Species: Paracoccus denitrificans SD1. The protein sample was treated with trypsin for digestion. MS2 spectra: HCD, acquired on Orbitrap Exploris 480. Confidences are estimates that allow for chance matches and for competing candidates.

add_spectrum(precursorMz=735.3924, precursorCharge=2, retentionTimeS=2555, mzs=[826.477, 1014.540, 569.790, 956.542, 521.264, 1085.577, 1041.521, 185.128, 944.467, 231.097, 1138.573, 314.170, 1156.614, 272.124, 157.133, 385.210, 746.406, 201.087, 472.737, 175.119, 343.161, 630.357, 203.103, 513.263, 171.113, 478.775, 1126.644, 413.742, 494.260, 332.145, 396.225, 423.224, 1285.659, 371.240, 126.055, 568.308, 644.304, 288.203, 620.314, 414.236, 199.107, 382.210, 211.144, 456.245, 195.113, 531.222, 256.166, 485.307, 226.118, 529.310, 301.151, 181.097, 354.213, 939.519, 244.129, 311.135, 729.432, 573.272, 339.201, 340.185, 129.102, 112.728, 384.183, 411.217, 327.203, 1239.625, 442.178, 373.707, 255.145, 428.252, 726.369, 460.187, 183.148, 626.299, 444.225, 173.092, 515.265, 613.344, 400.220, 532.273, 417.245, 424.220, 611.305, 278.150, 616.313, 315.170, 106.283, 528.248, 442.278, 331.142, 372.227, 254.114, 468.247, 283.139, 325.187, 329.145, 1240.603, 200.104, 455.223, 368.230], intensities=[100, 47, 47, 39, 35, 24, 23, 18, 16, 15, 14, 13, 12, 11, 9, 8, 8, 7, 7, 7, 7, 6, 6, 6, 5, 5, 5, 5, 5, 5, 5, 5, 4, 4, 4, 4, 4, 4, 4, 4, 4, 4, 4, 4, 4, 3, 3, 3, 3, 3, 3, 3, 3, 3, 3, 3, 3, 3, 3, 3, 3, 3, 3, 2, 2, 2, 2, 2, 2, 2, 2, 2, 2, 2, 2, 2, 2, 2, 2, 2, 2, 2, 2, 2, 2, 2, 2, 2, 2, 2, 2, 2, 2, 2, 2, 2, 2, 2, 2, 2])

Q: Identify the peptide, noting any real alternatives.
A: LAEAAGMPVTSAPVR
Probability: 99%

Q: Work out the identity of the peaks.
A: 175.119 is y1, 371.240 is y3, 442.278 is y4, 529.310 is y5, 630.357 is y6, 729.432 is y7, 826.477 is y8, 413.742 is y8²⁺, 1014.540 is y10, 1085.577 is y11, 1156.614 is y12, 1285.659 is y13, 185.128 is b2, 314.170 is b3, 385.210 is b4, 456.245 is b5, 513.263 is b6, 644.304 is b7, 354.213 is y3-NH3, 626.299 is b7-H2O, 157.133 is a2, 428.252 is a5, 616.313 is a7, 173.092 is AE-CO internal, 200.104 is AAG internal, 201.087 is AE internal, 254.114 is AEA-H2O internal, 272.124 is AEA internal, 329.145 is EAAG internal, 331.142 is AAGM internal, 343.161 is AEAA internal
Probable co-eluting peptide: TETPPPLSDDELR [z=2] - 231.097 is b2, 288.203 is y2, 332.145 is b3, 417.245 is y3, 532.273 is y4, 944.467 is y8, 1041.521 is y9, 1138.573 is y10, 1239.625 is y11